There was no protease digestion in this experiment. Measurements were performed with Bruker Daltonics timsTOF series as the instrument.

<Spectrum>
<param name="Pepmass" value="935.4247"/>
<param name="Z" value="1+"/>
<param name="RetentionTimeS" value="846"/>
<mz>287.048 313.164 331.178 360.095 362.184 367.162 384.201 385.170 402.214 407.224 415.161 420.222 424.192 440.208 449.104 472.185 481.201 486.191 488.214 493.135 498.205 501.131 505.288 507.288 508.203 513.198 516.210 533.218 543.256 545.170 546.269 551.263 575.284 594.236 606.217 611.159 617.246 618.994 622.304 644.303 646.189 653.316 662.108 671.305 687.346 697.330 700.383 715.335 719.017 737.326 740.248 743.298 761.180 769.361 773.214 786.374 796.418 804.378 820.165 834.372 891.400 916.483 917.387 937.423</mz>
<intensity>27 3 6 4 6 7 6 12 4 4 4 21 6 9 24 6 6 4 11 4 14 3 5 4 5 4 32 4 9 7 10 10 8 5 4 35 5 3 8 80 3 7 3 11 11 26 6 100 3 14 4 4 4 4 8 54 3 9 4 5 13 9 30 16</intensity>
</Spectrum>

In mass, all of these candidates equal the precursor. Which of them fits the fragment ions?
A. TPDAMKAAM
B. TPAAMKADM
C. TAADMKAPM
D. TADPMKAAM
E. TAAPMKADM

A
b and y ion matches: 10 for A, 3 for B, 2 for C, 8 for D and 2 for E.

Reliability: 0.99
Fragment ions: 420.222 [y4] | 551.263 [y5] | 622.304 [y6] | 737.326 [y7] | 834.372 [y8] | 385.170 [b4] | 516.210 [b5] | 644.303 [b6] | 715.335 [b7] | 786.374 [b8] | 402.214 [y4-H2O] | 367.162 [b4-H2O] | 498.205 [b5-H2O] | 697.330 [b7-H2O] | 769.361 [b8-NH3] | 488.214 [a5] | 687.346 [a7] | 331.178 [internal AMK] | 415.161 [internal PDAM] | 543.256 [internal PDAMK]